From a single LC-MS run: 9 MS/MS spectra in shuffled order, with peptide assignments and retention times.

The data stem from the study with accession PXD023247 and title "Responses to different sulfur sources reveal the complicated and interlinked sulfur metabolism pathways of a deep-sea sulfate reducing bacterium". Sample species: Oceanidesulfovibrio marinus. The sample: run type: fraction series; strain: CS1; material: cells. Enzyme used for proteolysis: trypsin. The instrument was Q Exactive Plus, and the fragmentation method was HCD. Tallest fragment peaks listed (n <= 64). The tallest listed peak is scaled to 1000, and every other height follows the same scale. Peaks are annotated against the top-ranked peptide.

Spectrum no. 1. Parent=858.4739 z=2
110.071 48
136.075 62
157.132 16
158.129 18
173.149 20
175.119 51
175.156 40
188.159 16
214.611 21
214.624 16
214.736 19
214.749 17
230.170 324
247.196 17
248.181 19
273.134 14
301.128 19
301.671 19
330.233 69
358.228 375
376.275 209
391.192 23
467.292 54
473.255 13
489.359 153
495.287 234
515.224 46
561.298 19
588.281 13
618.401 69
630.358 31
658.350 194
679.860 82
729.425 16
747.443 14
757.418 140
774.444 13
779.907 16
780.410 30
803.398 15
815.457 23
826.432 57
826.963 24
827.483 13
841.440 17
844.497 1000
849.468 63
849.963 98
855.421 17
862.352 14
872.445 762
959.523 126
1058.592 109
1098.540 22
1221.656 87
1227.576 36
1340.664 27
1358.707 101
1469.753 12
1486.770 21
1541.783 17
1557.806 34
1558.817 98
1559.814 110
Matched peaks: 110.07 (imm. H) | 136.08 (imm. Y) | 230.17 (intact tag) | 273.13 (internal-HY-CO) | 301.13 (internal-HY) | 330.23 (a1) | 358.23 (b1) | 376.28 (y1) | 467.29 (a2) | 489.36 (y2) | 495.29 (b2) | 515.22 (internal-HYVD) | 618.40 (y3) | 630.36 (a3) | 658.35 (b3) | 679.86 (y9++) | 729.43 (a4) | 747.44 (y4) | 757.42 (b4) | 844.50 (y5) | 849.47 (parent-H2O++) | 849.96 (parent-NH3++) | 855.42 (b5-NH3) | 872.45 (b5) | 959.52 (y6) | 1058.59 (y7) | 1098.54 (b7) | 1221.66 (y8) | 1227.58 (b8) | 1340.66 (b9) | 1358.71 (y9)
Leading candidate: [TMT6plex]-QHYVDPEELK[TMT6plex]
Certainty: secure
Not ruled out: none close
Retention time: 26.2 min

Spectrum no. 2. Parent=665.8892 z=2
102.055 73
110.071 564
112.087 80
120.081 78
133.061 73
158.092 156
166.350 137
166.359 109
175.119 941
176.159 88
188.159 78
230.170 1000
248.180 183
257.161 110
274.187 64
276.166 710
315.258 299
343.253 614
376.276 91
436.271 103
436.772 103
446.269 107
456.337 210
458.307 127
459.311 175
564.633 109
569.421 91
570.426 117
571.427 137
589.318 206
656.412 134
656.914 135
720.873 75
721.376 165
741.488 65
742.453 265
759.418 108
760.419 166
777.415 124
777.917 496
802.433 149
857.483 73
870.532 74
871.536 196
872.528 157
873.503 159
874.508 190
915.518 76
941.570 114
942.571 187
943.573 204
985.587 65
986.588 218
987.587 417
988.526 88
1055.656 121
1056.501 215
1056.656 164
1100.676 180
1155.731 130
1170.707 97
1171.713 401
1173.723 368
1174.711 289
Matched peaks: 112.09 (imm. R-NH3) | 158.09 (y1-NH3) | 175.12 (y1) | 230.17 (intact tag) | 315.26 (a1) | 343.25 (b1) | 589.32 (b3) | 742.45 (y8) | 802.43 (b6) | 857.48 (y9) | 915.52 (b7) | 988.53 (y10)
Leading candidate: [TMT6plex]-LMDGGVIALGR
Certainty: secure
Not ruled out: none close
Retention time: 44.0 min

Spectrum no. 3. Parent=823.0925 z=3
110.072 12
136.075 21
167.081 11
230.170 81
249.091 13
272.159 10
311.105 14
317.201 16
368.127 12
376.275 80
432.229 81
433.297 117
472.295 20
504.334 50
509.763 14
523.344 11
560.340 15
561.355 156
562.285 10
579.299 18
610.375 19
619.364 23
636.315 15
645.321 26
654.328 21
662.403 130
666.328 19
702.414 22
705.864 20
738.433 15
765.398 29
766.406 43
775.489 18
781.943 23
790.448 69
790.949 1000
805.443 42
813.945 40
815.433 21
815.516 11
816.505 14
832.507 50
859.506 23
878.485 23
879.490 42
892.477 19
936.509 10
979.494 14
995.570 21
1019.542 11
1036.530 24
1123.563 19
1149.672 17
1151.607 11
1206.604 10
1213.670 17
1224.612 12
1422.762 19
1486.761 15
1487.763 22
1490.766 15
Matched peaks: 136.08 (imm. Y) | 230.17 (intact tag) | 272.16 (internal-GLT) | 368.13 (internal-M[Oxidation]YG) | 376.28 (y1) | 433.30 (y2) | 472.30 (b2) | 504.33 (y3) | 561.36 (y4) | 619.36 (b3) | 662.40 (y5) | 775.49 (y6) | 805.44 (b4) | 832.51 (y7) | 892.48 (b5) | 995.57 (y8) | 1036.53 (b7) | 1123.56 (b8) | 1206.60 (b9-H2O) | 1224.61 (b9)
Leading candidate: [TMT6plex]-LEFWSSGSTTM[Oxidation]YGLTGAGK[TMT6plex]
Certainty: secure
Not ruled out: none close
Probably mixed in: [TMT6plex]-SDFSVIGM[Oxidation]WK[TMT6plex] (2+), giving 432.23 (b2) | 579.30 (b3) | 666.33 (b4) | 765.40 (b5) | 766.41 (y4) | 878.49 (b6) | 879.49 (y5)
Retention time: 49.1 min

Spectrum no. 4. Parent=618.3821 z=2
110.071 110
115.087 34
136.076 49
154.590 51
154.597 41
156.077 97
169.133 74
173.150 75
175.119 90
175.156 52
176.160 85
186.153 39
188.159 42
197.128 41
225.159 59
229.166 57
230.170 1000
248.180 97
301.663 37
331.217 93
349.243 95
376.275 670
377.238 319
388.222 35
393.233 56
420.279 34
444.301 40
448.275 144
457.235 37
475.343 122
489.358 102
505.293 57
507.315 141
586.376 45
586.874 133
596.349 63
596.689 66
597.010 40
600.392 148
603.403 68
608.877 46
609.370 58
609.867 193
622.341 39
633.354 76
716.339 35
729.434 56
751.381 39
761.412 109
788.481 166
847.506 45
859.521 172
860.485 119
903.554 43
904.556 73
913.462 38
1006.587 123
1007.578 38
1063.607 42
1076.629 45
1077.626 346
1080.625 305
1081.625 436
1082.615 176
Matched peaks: 230.17 (intact tag) | 349.24 (a1) | 376.28 (y1) | 377.24 (b1) | 420.28 (a2) | 448.28 (b2) | 475.34 (y2) | 505.29 (b3) | 586.38 (y3-NH3) | 603.40 (y3) | 609.37 (parent-H2O++) | 609.87 (parent-NH3++) | 633.35 (b4) | 761.41 (b5) | 788.48 (y5) | 859.52 (y6) | 860.49 (b6)
Leading candidate: [TMT6plex]-FAGQQVK[TMT6plex]
Certainty: secure
Not ruled out: none close
Retention time: 23.7 min

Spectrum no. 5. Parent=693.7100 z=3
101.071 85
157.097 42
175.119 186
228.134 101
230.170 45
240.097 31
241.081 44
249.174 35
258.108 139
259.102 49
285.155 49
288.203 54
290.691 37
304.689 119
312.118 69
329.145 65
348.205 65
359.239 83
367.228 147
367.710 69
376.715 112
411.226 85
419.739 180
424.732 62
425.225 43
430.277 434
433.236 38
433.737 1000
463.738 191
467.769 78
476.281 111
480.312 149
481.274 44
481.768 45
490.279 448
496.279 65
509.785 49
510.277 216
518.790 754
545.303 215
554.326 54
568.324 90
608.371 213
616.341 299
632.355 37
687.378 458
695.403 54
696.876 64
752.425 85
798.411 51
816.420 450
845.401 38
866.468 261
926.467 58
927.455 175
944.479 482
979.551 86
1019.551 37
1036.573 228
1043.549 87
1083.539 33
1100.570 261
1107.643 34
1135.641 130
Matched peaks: 101.07 (imm. Q) | 157.10 (internal-GV) | 175.12 (y1) | 228.13 (internal-NL) | 230.17 (intact tag) | 240.10 (internal-QE-H2O) | 258.11 (internal-QE) | 259.10 (internal-SGN) | 285.16 (internal-GNL) | 288.20 (y2) | 304.69 (b3++) | 329.15 (internal-QEA) | 348.21 (b4++) | 359.24 (y3) | 367.23 (b1) | 367.71 (b5-H2O++) | 376.72 (b5++) | 424.73 (b6-H2O++) | 425.23 (b6-NH3++) | 430.28 (y4) | 433.74 (b6++) | 463.74 (y9-H2O++) | 480.31 (b2) | 481.27 (b7-H2O++) | 481.77 (b7-NH3++) | 490.28 (b7++) | 509.79 (b8-H2O++) | 510.28 (b8-NH3++) | 518.79 (b8++) | 545.30 (y5) | 568.32 (b9++) | 608.37 (b3) | 616.34 (y6) | 632.36 (b10++) | 687.38 (y7) | 695.40 (b4) | 696.88 (b11++) | 752.43 (b5) | 798.41 (y8-H2O) | 816.42 (y8) | 866.47 (b6) | 926.47 (y9-H2O) | 927.46 (y9-NH3) | 944.48 (y9) | 979.55 (b7) | 1019.55 (b8-NH3) | 1036.57 (b8) | 1043.55 (y10) | 1083.54 (y11-NH3) | 1100.57 (y11) | 1107.64 (a9) | 1135.64 (b9)
Leading candidate: [TMT6plex]-HLQSGNLGVQEAADAALR
Certainty: secure
Not ruled out: none close
Retention time: 29.8 min

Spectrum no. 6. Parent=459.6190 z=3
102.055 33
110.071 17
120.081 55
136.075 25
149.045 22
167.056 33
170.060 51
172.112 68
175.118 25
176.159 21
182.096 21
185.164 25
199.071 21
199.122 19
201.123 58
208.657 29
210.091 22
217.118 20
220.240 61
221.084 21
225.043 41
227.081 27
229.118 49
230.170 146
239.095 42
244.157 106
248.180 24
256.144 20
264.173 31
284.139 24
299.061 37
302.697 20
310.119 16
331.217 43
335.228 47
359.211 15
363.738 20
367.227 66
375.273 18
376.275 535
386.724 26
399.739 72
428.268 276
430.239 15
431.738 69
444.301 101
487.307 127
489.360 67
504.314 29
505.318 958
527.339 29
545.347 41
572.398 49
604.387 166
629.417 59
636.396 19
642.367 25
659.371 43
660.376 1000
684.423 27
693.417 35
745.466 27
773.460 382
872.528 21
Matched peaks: 102.06 (imm. E) | 201.12 (internal-DL-CO) | 229.12 (internal-DL) | 230.17 (intact tag) | 244.16 (y2-H2O++) | 302.70 (y3++) | 331.22 (b1) | 376.28 (y1) | 444.30 (b2) | 487.31 (y2-H2O) | 505.32 (y2) | 527.34 (b3-H2O) | 545.35 (b3) | 604.39 (y3) | 642.37 (b4-H2O) | 660.38 (b4) | 745.47 (a5) | 773.46 (b5) | 872.53 (b6)
Leading candidate: [TMT6plex]-TITDLVEK[TMT6plex]
Certainty: secure
Not ruled out: none close
Retention time: 38.5 min

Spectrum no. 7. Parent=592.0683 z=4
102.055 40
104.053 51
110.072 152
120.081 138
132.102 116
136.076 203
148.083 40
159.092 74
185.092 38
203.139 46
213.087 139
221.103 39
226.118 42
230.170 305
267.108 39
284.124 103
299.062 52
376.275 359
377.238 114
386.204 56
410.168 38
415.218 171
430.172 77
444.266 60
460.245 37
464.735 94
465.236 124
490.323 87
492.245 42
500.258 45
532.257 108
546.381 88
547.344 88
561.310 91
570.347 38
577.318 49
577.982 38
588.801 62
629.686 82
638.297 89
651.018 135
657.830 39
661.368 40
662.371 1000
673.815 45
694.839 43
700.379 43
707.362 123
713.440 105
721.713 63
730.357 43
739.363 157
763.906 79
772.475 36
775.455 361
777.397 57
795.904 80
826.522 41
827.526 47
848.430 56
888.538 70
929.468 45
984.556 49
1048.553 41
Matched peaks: 102.06 (imm. E) | 104.05 (imm. M) | 110.07 (imm. H) | 120.08 (imm. F) | 132.10 (y1) | 136.08 (imm. Y) | 185.09 (internal-PD-CO) | 203.14 (y2) | 213.09 (internal-PD) | 230.17 (intact tag) | 267.11 (internal-EH) | 284.12 (internal-PDA) | 377.24 (b1) | 415.22 (y4) | 430.17 (internal-YEH) | 490.32 (b2) | 547.34 (b3) | 570.35 (internal-K[TMT6plex]PD) | 651.02 (b12+++) | 657.83 (y9++) | 662.37 (b4) | 707.36 (y10-CH4SO++) | 721.71 (b14+++) | 730.36 (y10-H2O++) | 739.36 (y10++) | 763.91 (y11-CH4SO++) | 772.48 (y5) | 775.46 (b5) | 795.90 (y11++) | 888.54 (b6) | 929.47 (y14-H2O++) | 984.56 (y7-CH4SO) | 1048.55 (y7)
Leading candidate: [TMT6plex]-FLGDIIYEHM[Oxidation]EK[TMT6plex]PDAI
Certainty: secure
Not ruled out: none close
Retention time: 49.1 min

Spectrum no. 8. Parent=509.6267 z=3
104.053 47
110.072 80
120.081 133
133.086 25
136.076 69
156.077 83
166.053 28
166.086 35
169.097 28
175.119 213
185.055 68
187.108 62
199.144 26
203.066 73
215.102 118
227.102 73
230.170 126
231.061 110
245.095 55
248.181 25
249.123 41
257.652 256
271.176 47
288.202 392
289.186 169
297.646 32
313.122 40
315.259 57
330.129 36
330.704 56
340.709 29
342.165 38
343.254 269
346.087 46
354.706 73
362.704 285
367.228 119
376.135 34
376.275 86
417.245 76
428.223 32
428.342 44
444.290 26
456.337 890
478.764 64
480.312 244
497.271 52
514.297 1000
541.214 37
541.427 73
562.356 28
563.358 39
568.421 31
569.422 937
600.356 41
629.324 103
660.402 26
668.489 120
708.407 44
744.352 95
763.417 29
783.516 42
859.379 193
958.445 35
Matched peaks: 175.12 (y1) | 187.11 (internal-VD-CO) | 203.07 (internal-DD-CO) | 215.10 (internal-VD) | 227.10 (internal-PE) | 230.17 (intact tag) | 231.06 (internal-DD) | 257.65 (y4++) | 271.18 (y2-NH3) | 288.20 (y2) | 315.26 (a1) | 330.13 (internal-VDD) | 343.25 (b1) | 346.09 (internal-DDD) | 417.25 (y3) | 428.34 (a2) | 456.34 (b2) | 497.27 (y4-NH3) | 514.30 (y4) | 541.43 (a3) | 569.42 (b3) | 629.32 (y5) | 668.49 (b4) | 744.35 (y6) | 783.52 (b5) | 859.38 (y7) | 958.45 (y8)
Leading candidate: [TMT6plex]-ILIVDDDPEIR
Certainty: secure
Not ruled out: none close
Retention time: 44.7 min

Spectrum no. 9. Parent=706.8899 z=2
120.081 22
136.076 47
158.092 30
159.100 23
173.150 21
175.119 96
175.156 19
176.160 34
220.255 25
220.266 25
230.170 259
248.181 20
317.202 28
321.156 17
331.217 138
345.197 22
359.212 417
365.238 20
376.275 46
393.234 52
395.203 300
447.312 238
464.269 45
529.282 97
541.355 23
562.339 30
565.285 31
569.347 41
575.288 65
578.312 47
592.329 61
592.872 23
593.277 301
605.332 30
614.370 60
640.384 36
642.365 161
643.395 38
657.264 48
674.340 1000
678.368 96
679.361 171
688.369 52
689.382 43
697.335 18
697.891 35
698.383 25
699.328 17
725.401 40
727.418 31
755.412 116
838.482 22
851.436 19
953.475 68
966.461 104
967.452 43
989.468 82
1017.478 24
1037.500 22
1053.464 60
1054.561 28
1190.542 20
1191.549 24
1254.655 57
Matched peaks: 136.08 (imm. Y) | 230.17 (intact tag) | 331.22 (a1) | 359.21 (b1) | 376.28 (y1) | 447.31 (y2) | 562.34 (y3) | 575.29 (b3) | 688.37 (b4) | 725.40 (y4) | 838.48 (y5) | 851.44 (b5) | 966.46 (b6) | 1037.50 (b7) | 1054.56 (y7)
Leading candidate: [TMT6plex]-ESEIYDAK[TMT6plex]
Certainty: secure
Not ruled out: none close
Retention time: 23.6 min